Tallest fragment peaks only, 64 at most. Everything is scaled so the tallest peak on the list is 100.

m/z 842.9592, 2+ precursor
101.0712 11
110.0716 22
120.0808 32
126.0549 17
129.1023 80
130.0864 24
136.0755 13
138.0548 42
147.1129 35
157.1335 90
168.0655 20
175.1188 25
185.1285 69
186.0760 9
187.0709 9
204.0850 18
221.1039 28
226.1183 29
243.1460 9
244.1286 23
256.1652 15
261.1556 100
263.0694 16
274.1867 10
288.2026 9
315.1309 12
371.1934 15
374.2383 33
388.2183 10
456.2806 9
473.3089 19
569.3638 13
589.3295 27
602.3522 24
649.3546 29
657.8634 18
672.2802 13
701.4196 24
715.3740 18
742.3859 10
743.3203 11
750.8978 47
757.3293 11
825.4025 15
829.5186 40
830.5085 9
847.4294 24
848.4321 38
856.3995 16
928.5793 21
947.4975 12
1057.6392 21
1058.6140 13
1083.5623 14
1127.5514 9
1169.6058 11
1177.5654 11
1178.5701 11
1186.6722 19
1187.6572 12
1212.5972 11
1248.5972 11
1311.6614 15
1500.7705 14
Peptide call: AIADQEEVKVEVINK
Estimated confidence: firm, 99%
Modifications: none; Molecular formula: C73H125N19O26; Theoretical neutral mass: 1683.9043 Da; Cleavages seen: 13 of 14; From protein: Dynein axonemal heavy chain 17 (DNAH17, Q9UFH2); Position in protein: 3099-3113; Taxon: Homo sapiens; Residues whose order the peaks leave open: A1-I2
Annotation:
mz,ion
261.1556,y2+
157.1335,a2+
129.1023,y1-H2O+
185.1285,b2+
750.8978,y13++
829.5186,y7+
147.1129,y1+
374.2383,y3+
649.3546,y11-NH3++
130.0864,y1-NH3+
602.3522,y5+
701.4196,y6+
244.1286,y2-NH3+
928.5793,y8+
1057.6392,y9+
1186.6722,y10+
473.3089,y4+
715.3740,y12++
657.8634,y11++
856.3995,b8+
256.1652,b3+
1311.6614,b12+
371.1934,b4+
1500.7705,y13+
1083.5623,b10+
315.1309,internal ADQ
1212.5972,b11+
101.0712,imm(Q)
757.3293,b7+
742.3859,y13-NH3++
187.0709,internal AD
456.2806,y4-NH3+
243.1460,y2-H2O+

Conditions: Taxon: Homo sapiens. The peptides come from proteins digested with trypsin. Precursor fragmentation: HCD.